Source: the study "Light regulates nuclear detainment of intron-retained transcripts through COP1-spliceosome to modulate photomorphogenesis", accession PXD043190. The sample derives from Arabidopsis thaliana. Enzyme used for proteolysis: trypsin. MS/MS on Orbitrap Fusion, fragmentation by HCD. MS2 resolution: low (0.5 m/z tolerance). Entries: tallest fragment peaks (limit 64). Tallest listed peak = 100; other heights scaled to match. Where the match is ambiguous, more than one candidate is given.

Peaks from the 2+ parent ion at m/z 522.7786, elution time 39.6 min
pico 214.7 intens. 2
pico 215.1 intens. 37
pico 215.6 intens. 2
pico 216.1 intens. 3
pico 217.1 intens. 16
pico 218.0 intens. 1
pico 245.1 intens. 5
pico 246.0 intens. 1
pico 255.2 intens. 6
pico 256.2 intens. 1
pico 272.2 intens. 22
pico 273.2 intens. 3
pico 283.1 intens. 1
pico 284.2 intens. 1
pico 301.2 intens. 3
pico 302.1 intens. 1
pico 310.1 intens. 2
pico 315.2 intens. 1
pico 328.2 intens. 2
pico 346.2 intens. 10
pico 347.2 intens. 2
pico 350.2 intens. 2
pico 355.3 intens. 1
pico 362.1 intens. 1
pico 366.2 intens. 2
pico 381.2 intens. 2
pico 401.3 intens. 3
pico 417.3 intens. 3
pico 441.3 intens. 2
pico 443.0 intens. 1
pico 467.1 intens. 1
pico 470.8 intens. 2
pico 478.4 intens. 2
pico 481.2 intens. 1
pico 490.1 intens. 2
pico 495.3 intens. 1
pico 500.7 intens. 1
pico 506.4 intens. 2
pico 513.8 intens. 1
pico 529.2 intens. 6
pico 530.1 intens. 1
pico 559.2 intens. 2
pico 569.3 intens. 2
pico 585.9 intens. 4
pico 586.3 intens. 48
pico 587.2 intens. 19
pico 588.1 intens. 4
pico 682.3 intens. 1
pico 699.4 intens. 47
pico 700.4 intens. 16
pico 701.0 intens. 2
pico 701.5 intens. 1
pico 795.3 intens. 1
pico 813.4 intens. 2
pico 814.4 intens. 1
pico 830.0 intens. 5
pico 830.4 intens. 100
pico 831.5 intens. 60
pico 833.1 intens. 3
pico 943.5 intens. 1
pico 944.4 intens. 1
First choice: [Acetyl]-ATMISNLPR
Estimated probability: 98%
Modifications: acetylation on the N-terminus; Calculated mass: 1043.5434 Da; Mass error: -0.7 ppm; Bonds covered: 4 of 8; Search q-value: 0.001; Precursor neutral mass: 1043.543 Da; Residues whose order the peaks leave open: A1-T2, S5-L7, P8-R9
Explained peaks: 272.2 (y2); 586.3 (y5); 699.4 (y6); 830.4 (y7); 215.1 (b2); 346.2 (b3); 255.2 (y2-NH3); 813.4 (y7-NH3); 529.2 (b5-NH3); 530.1 (b5-NH3 M+1); 587.2 (y5 M+1); 700.4 (y6 M+1); 814.4 (y7-NH3 M+1); 831.5 (y7 M+1)